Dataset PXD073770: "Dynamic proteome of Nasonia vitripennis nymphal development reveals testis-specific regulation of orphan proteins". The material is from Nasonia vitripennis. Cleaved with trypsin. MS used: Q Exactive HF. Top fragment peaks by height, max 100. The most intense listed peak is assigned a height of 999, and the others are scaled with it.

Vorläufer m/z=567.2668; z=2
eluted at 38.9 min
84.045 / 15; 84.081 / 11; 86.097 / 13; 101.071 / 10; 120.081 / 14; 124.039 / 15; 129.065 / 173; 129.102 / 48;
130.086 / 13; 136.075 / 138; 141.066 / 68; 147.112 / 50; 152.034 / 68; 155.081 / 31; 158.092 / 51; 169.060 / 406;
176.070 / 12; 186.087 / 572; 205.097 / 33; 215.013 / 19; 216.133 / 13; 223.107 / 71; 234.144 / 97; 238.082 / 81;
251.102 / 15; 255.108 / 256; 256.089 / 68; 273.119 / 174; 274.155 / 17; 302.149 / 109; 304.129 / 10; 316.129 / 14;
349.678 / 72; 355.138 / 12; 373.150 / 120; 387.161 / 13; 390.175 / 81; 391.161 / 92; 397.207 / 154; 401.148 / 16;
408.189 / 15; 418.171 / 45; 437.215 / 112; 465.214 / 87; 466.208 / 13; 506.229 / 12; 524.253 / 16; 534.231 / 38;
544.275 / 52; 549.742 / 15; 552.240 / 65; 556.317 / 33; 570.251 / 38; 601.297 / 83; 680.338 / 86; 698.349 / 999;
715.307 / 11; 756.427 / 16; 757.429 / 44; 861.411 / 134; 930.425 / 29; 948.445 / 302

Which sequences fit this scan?
- GQSYPGFYSK (prob. 0.99)

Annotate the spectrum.
y6+ 698.349 | b2+ 186.087 | b2-NH3+ 169.060 | y8+ 948.445 | b3-H2O+ 255.108 | b3+ 273.119 | y3+ 397.207 | imm Y 136.075 | y7+ 861.411 | internal PGF 302.149 | y2+ 234.144 | internal YPGF 465.214 | y6-H2O+ 680.338 | y5+ 601.297 | y6++ 349.678 | internal SY-CO 223.107 | b3-NH3+ 256.089 | internal PGFYS 552.240 | y4+ 544.275 | a2+ 158.092 | y1+ 147.112 | y1-H2O+ 129.102 | b4-H2O+ 418.171 | internal GF 205.097 | internal PG 155.081 | y8-H2O+ 930.425 | internal SY 251.102 | imm Q-NH3 84.045 | imm F 120.081 | y1-NH3+ 130.086 | y8-NH3++ 466.208 | y2-H2O+ 216.133 | imm K-NH3 84.081 | imm Q 101.071

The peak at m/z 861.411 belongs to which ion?
Assignment for m/z 861.411: y7+, i.e. the last 7 residues (YPGFYSK), charge 1+.

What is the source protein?
Uncharacterized protein (100118531, A0A7M6UVR8), residues 18 to 27 (other genes whose proteins hold it: 1).

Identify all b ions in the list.
b2 and b3.